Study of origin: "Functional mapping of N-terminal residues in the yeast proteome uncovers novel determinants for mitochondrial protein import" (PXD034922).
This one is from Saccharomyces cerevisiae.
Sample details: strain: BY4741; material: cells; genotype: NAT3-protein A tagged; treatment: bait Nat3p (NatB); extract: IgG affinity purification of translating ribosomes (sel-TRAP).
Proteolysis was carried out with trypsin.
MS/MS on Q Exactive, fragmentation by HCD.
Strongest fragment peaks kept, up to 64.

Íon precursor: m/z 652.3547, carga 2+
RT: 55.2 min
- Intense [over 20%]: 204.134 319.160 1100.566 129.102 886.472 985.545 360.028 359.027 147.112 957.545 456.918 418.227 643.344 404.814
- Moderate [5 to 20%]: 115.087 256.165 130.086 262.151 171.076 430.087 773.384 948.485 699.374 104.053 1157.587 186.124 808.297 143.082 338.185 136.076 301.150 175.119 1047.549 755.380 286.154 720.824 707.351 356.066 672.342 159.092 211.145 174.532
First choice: QPASIFNKVDGK (55%)
Measured neutral mass: 1302.695 Da
Interpreted peaks:
129.10  y1-18
130.09  y1-17
147.11  y1
186.12  y2-18
204.13  y2
301.15  y3-18
319.16  y3
418.23  y4
643.34  precursor-18^2
886.47  b8
957.55  a9
985.55  b9
1100.57  b10
1157.59  b11